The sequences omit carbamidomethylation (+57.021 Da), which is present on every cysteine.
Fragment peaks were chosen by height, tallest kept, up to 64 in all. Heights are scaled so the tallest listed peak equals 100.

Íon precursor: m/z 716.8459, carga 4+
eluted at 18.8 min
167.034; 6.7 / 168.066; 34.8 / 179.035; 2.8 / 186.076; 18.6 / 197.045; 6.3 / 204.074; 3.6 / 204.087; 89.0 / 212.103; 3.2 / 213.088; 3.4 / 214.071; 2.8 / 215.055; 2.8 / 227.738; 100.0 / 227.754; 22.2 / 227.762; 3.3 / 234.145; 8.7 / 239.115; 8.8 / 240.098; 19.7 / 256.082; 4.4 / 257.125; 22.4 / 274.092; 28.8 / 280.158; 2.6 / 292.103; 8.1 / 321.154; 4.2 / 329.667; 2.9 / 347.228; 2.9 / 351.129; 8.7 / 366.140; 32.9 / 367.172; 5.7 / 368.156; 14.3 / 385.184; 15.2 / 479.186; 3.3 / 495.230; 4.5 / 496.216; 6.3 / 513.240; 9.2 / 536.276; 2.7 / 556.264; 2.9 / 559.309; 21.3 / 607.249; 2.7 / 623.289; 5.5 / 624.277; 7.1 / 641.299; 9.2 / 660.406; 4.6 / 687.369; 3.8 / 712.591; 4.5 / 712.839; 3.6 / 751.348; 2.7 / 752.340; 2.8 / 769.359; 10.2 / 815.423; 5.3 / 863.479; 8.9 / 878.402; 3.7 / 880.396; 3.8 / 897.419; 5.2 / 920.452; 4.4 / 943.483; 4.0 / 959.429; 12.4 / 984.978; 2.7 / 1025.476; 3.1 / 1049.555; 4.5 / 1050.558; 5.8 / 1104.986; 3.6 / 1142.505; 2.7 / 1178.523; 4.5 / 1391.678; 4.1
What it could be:
1) QQQQQQQQQQQQQQQQQQPDLSK 99%
Modifications: none
Chemical formula: C114H186N42O45
Precursor neutral mass: 2863.354 Da
Stretches of unproven order: P19-D20, S22-K23
Peaks accounted for: 234.15 -> y2; 347.23 -> y3; 559.31 -> y5; 280.16 -> y5^2; 687.37 -> y6; 815.42 -> y7; 943.48 -> y8; 536.28 -> y9^2; 920.45 -> y15^2; 257.13 -> b2; 385.18 -> b3; 513.24 -> b4; 641.30 -> b5; 769.36 -> b6; 897.42 -> b7; 1025.48 -> b8; 239.12 -> b2-H2O; 240.10 -> b2-NH3; 367.17 -> b3-H2O; 368.16 -> b3-NH3; 495.23 -> b4-H2O; 496.22 -> b4-NH3; 623.29 -> b5-H2O; 624.28 -> b5-NH3; 751.35 -> b6-H2O; 752.34 -> b6-NH3; 880.40 -> b7-NH3; 712.59 -> precursor-NH3^4; 712.84 -> precursor-NH3^4 isotope

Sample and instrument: Digestion: trypsin. Note that fragmentation was by HCD.